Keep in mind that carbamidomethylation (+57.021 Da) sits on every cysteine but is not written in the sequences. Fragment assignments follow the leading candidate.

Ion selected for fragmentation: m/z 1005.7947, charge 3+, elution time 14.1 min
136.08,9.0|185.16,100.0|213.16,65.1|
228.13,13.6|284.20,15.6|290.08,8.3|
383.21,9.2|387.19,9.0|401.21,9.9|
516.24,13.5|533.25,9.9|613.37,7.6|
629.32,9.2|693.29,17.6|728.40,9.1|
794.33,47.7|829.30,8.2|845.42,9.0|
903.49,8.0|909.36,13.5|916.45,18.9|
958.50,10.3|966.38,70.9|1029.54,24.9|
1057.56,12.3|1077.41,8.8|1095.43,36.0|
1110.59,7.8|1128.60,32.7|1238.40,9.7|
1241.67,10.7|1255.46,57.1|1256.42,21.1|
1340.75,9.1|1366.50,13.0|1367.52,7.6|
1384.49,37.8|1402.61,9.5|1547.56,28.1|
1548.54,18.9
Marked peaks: Y immonium 136.08; a2 185.16; b2 213.16; int VQ 228.13; b3 284.20; int EC 290.08; int ASK[+114.0429]-18 383.21; y3-18 387.19; int ASK[+114.0429] 401.21; y4-17 516.24; y4 533.25; b5 613.37; y5 693.29; y6 794.33; y13-18^2+ 829.30; y7 909.36; y8 966.38; y9-18 1077.41; y9 1095.43; b9-18 1110.59; b9 1128.60; b10 1241.67; y10 1255.46; b11 1340.75; y11-18 1366.50; y11 1384.49; y12 1547.56
Peptide call: LVASK[+114.0429]TDGK[+114.0429]IVQYECEGDTCQEEK
Probability: 90%
Mods: a diglycine remnant of ubiquitin on K5 and a diglycine remnant of ubiquitin on K9; Chemical formula: C123H199N35O49S2; Monoisotopic mass: 3014.3597 Da; Mass error: +0.8 ppm; Bond coverage: 15 of 23; Taxon: Mus musculus; Precursor neutral mass: 3014.362 Da; Residues whose order the peaks leave open: L1-V2, S4-K5, T6-K9, Q21-K24

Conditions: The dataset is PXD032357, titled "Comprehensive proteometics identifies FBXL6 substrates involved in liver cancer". Species sampled: Mus musculus. Conditions of this sample: material: liver tissue; health: tumour-adjacent tissue. Digestion enzyme: trypsin. Instrument: Orbitrap Fusion, HCD.